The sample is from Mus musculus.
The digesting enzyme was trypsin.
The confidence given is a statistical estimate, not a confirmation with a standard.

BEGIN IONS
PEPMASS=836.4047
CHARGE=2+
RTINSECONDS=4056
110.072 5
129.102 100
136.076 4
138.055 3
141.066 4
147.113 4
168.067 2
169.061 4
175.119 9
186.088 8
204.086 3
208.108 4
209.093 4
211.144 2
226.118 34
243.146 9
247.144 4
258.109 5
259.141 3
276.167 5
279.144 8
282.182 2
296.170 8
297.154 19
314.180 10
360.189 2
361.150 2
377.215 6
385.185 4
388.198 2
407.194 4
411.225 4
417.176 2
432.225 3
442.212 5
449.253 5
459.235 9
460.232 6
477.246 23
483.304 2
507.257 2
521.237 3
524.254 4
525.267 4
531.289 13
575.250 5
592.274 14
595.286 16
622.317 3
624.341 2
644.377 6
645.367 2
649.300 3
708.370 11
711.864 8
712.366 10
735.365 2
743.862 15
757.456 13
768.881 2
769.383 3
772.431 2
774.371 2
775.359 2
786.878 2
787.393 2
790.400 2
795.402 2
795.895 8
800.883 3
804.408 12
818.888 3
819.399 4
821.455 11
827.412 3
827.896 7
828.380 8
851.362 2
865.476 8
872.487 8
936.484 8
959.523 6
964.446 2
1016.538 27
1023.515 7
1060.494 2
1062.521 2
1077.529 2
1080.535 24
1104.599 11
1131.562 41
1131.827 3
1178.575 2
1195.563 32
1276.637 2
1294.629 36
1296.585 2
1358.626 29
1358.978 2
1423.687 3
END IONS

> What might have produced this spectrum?
ANKYDGSDLIAM(ox)TTR
Match probability: 99%
Competing matches: none

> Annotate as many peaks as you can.
175.119 (y1 +R), 276.167 (y2 +T), 377.215 (y3 +T), 524.254 (y4 +M(ox)), 595.286 (y5 +A), 708.370 (y6 +I), 821.455 (y7 +L), 936.484 (y8 +D), 1023.515 (y9 +S), 1080.535 (y10 +G), 1195.563 (y11 +D), 1358.626 (y12 +Y), 743.862 (y13²⁺ +K), 800.883 (y14²⁺ +N), 186.088 (b2 +AN), 314.180 (b3 +K), 477.246 (b4 +Y), 592.274 (b5 +D), 649.300 (b6 +G), 851.362 (b8 +SD), 964.446 (b9 +L), 1077.529 (b10 +I), 259.141 (y2-NH3), 360.189 (y3-NH3), 531.289 (y5-CH4SO), 644.377 (y6-CH4SO), 757.456 (y7-CH4SO), 872.487 (y8-CH4SO), 460.232 (y8-NH3²⁺), 959.523 (y9-CH4SO), 1016.538 (y10-CH4SO), 1062.521 (y10-H2O), 1131.562 (y11-CH4SO), 1294.629 (y12-CH4SO), 711.864 (y13-CH4SO²⁺), 169.061 (b2-NH3), 296.170 (b3-H2O), 297.154 (b3-NH3), 459.235 (b4-H2O), 575.250 (b5-NH3), 417.176 (b8-H2O²⁺), 1060.494 (b10-NH3), 449.253 (a4), 804.408 (parent-CH4SO²⁺), 827.896 (parent-NH3²⁺), 407.194 (internal-KYD), 521.237 (internal-NKYD), 136.076 (imm(Y)), 712.366 (y13-CH4SO²⁺ isotope)